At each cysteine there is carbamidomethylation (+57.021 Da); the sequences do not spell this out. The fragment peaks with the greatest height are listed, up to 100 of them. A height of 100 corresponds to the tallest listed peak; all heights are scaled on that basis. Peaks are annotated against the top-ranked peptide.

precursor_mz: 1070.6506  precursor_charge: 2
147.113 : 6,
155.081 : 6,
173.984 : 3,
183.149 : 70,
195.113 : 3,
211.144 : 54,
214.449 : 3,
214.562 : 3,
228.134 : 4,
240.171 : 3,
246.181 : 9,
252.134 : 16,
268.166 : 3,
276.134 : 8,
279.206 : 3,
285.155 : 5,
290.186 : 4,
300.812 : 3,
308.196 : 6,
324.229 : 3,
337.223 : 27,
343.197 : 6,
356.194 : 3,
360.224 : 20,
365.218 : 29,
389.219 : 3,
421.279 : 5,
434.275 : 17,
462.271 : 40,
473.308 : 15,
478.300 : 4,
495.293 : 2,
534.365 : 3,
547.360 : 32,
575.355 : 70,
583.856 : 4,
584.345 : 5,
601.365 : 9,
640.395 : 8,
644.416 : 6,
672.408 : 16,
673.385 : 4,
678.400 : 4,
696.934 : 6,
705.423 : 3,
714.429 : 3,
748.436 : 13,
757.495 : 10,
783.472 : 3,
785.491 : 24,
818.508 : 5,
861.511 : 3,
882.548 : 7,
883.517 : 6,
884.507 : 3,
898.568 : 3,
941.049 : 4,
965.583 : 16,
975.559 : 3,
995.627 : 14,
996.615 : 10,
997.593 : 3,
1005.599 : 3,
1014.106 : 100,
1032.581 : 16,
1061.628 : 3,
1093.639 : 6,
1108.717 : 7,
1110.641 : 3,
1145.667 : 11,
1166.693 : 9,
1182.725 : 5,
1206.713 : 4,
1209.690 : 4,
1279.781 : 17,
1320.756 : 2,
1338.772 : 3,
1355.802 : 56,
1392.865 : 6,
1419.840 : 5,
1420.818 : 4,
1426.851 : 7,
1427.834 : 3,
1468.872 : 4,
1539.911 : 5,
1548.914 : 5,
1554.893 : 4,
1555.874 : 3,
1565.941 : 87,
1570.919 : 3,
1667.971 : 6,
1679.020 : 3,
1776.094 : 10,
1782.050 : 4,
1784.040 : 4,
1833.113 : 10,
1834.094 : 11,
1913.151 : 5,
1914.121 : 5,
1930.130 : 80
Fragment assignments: 147.113 (y1), 246.181 (y2), 360.224 (y3), 473.308 (y4), 601.365 (y5), 748.436 (y6), 861.511 (y7), 975.559 (y8), 1032.581 (y9), 1145.667 (y10), 1355.802 (y12), 678.400 (y12^2), 1468.872 (y13), 1565.941 (y14), 783.472 (y14^2), 1679.020 (y15), 1776.094 (y16), 1833.113 (y17), 1930.130 (y18), 965.583 (y18^2), 1014.106 (y19^2), 211.144 (b2), 308.196 (b3), 365.218 (b4), 462.271 (b5), 575.355 (b6), 672.408 (b7), 785.491 (b8), 882.548 (b9), 995.627 (b10), 1108.717 (b11), 1279.781 (b13), 1392.865 (b14), 1539.911 (b15), 1667.971 (b16), 343.197 (y3-NH3), 584.345 (y5-NH3), 1338.772 (y12-NH3), 1548.914 (y14-NH3), 1913.151 (y18-NH3), 1005.599 (y19-NH3^2), 290.186 (b3-H2O), 183.149 (a2), 337.223 (a4), 434.275 (a5), 547.360 (a6), 644.416 (a7), 757.495 (a8), 1061.628 (prec-H2O^2), 155.081 (int. PG), 195.113 (int. PP), 228.134 (int. NI), 252.134 (int. PPG), 268.166 (int. GPI), 276.134 (int. FQ), 285.155 (int. IGN), 324.229 (int. IPL), 356.194 (int. QLN), 389.219 (int. IFQ), 421.279 (int. PIPL), 495.293 (int. PIIGN), 534.365 (int. PLPII)
Peptide: LPPGPIPLPIIGNIFQLNVK
Match confidence: 99%
Lower-ranked matches: nothing close
Monoisotopic mass: 2139.2820 Da
Precursor error: +2.2 ppm
Explained intensity: 86%
Backbone bonds with an ion: 19 of 19
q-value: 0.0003

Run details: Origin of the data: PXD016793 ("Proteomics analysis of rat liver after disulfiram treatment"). Taxonomy: Rattus norvegicus. The enzyme used for digestion was trypsin. Peptides were fragmented with HCD and the spectra were recorded on Q Exactive.